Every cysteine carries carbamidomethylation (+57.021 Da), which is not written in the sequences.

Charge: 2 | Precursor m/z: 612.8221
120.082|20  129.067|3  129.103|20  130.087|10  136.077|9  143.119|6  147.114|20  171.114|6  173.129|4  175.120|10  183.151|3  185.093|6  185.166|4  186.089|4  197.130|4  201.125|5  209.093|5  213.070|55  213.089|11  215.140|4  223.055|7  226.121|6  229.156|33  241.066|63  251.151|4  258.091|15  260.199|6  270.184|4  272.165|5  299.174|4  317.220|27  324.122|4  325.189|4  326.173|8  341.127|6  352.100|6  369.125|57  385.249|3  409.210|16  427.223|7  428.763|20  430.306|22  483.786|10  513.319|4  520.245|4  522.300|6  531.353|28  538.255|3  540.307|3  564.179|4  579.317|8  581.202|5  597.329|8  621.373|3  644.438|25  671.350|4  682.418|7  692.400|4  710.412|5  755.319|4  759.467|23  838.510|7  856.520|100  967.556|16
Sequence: CPQ(-nh3)PDLTLGLK, moderate
Observed mass: 1223.630 Da
Peak identities: 147.114 y1, 260.199 y2, 317.220 y3, 430.306 y4, 531.353 y5, 644.438 y6, 759.467 y7, 856.520 y8, 428.763 y8 2+, 967.556 y9, 258.091 b2, 369.125 b3, 581.202 b5, 129.103 y1-H2O, 130.087 y1-NH3, 838.510 y8-H2O, 352.100 b3-NH3, 564.179 b5-NH3, 341.127 a3, 143.119 int LG-CO, 171.114 int LG, 185.093 int PD-CO, 197.130 int LT-H2O, 209.093 int PQ(-nh3), 213.089 int PD, 215.140 int LT, 324.122 int Q(-nh3)PD, 326.173 int PDL, 385.249 int LTLG, 427.223 int PDLT, 540.307 int PDLTL, 597.329 int PDLTLG

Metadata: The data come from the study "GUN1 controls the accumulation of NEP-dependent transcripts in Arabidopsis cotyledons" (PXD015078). Organism(s): Arabidopsis thaliana. The sample: strain: Col-0; genotype: wild type; material: seedlings (cotyledons); treatment: lincomycin; time: 6 days after sowing; extract: soluble protein fraction. Proteins were digested with trypsin. Analysis was carried out on Q Exactive.